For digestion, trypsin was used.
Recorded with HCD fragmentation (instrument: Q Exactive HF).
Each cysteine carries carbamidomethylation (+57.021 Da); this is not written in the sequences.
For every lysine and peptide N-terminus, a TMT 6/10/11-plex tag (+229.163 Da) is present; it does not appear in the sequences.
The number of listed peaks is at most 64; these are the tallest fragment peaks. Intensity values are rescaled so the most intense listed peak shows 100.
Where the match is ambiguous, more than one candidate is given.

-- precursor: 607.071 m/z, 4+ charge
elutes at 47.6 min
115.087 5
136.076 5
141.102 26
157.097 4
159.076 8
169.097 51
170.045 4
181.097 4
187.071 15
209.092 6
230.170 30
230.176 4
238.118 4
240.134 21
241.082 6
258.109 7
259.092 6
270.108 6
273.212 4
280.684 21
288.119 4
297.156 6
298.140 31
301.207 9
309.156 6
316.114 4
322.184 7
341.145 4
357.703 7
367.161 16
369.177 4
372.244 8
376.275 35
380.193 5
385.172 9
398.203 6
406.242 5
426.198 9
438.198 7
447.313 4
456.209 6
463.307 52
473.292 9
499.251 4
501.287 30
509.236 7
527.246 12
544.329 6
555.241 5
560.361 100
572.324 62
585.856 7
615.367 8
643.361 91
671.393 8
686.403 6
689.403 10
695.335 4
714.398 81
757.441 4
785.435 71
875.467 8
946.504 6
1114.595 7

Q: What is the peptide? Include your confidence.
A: AAEAAAAPAESAAPAAGEEPSK 99%

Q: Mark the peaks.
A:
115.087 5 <unassigned>
136.076 5 <unassigned>
141.102 26 <int(AP-CO)>
157.097 4 <unassigned>
159.076 8 <int(SA)>
169.097 51 <int(AP)>
170.045 4 <unassigned>
181.097 4 <unassigned>
187.071 15 <int(GE)>
209.092 6 <unassigned>
230.170 30 <whole tag>
230.176 4 <unassigned>
238.118 4 <unassigned>
240.134 21 <int(AAP)>
241.082 6 <int(EE-H2O)>
258.109 7 <int(AGE)>
259.092 6 <int(EE)>
270.108 6 <int(AES-H2O)>
273.212 4 <a(1)+>
280.684 21 <y(3)++>
288.119 4 <int(AES)>
297.156 6 <int(PAAG)>
298.140 31 <int(PAE)>
301.207 9 <b(1)+>
309.156 6 <unassigned>
316.114 4 <int(GEE)>
322.184 7 <unassigned>
341.145 4 <unassigned>
357.703 7 <unassigned>
367.161 16 <unassigned>
369.177 4 <int(APAE)>
372.244 8 <b(2)+>
376.275 35 <y(1)+>
380.193 5 <unassigned>
385.172 9 <int(PAES)>
398.203 6 <unassigned>
406.242 5 <unassigned>
426.198 9 <int(PAAGE)>
438.198 7 <unassigned>
447.313 4 <unassigned>
456.209 6 <int(PAESA)>
463.307 52 <y(2)+>
473.292 9 <a(3)+>
499.251 4 <unassigned>
501.287 30 <b(3)+>
509.236 7 <unassigned>
527.246 12 <int(PAESAA)>
544.329 6 <a(4)+>
555.241 5 <int(PAAGEE)>
560.361 100 <y(3)+>
572.324 62 <b(4)+>
585.856 7 <unassigned>
615.367 8 <a(5)+>
643.361 91 <b(5)+>
671.393 8 <y(4)-H2O+>
686.403 6 <a(6)+>
689.403 10 <y(4)+>
695.335 4 <unassigned>
714.398 81 <b(6)+>
757.441 4 <a(7)+>
785.435 71 <b(7)+>
875.467 8 <y(6)+>
946.504 6 <y(7)+>
1114.595 7 <y(9)+>

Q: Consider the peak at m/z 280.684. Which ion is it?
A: Peak at m/z 280.684, assigned y(3)++: the last 3 residues (PSK), charge 2+.

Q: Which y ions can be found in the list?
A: y1, y2, y3, y4, y6, y7 and y9.

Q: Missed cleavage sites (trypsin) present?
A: Count: 0.